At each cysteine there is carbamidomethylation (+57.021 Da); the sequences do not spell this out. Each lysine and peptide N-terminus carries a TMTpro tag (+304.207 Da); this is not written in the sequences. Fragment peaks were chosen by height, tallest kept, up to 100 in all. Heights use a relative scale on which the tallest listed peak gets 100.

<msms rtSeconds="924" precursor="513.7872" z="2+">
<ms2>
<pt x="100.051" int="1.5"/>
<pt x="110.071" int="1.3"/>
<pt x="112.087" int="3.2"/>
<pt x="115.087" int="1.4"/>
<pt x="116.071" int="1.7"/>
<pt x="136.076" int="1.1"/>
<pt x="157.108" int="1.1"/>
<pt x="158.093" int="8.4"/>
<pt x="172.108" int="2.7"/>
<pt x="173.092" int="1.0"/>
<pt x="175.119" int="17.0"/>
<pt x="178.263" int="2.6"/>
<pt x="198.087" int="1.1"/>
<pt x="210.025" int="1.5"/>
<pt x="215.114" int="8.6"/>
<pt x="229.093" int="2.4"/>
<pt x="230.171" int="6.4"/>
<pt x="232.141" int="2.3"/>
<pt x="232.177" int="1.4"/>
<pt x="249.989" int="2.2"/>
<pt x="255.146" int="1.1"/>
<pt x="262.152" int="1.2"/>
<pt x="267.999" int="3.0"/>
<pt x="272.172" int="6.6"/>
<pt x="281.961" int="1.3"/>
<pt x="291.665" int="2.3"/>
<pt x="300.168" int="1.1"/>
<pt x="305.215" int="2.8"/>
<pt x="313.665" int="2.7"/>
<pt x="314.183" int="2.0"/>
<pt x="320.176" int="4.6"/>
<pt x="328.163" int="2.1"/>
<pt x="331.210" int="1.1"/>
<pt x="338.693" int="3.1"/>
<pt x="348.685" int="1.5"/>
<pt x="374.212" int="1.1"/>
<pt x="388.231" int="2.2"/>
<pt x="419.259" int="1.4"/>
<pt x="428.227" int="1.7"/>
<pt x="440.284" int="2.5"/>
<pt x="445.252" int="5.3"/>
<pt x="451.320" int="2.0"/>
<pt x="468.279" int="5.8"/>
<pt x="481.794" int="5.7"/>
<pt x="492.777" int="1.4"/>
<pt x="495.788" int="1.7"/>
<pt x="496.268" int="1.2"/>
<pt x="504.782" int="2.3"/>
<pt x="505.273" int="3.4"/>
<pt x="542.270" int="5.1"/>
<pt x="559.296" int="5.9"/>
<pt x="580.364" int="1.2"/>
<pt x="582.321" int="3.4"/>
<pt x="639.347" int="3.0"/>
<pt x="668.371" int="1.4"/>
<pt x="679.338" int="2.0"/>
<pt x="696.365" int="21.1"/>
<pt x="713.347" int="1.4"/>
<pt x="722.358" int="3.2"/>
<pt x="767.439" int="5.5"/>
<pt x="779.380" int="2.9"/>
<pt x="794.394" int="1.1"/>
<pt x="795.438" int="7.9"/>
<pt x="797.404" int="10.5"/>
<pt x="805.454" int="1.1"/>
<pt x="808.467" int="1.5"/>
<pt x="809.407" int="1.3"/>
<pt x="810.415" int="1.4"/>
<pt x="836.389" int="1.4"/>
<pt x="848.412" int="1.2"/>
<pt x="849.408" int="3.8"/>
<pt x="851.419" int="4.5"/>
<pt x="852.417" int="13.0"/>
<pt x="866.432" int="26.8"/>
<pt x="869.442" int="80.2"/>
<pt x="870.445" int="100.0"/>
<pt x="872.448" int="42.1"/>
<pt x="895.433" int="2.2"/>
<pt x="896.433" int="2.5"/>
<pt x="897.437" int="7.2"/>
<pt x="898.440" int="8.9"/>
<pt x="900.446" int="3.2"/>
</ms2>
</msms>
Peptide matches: {"YNGGVGR": 0.99}
Mods: only the fixed ones
Chemical formula: C38[13C]7H72N12[15N]2O13
Monoisotopic mass: 1025.5579 Da
Precursor error: +1.9 ppm
Matched intensity: 25%
Bonds covered: 6 of 6
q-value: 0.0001
From protein: Large ribosomal subunit protein uL22 (Rpl17, Q9CPR4)
Protein's organism: Mus musculus
Observed mass: 1025.560 Da
Order taken from the database: none
Fragment ions: 112.087 imm R-NH3 | 136.076 imm Y | 157.108 y1-H2O | 158.093 y1-NH3 | 175.119 y1 | 215.114 y2-NH3 | 229.093 int. NGG | 232.141 y2 | 305.215 intact tag | 314.183 y3-NH3 | 328.163 int. NGGV | 331.210 y3 | 388.231 y4 | 428.227 y5-NH3 | 440.284 a1 | 445.252 y5 | 468.279 b1 | 504.782 precursor-H2O++ | 505.273 precursor-NH3++ | 542.270 y6-NH3 | 559.296 y6 | 582.321 b2 | 639.347 b3 | 668.371 a4 | 679.338 b4-NH3 | 696.365 b4 | 767.439 a5 | 795.438 b5

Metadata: The origin of the sample is Mus musculus. Sample details: material: heart. Digest: trypsin. Note that the data were acquired on Orbitrap Fusion Lumos with HCD fragmentation.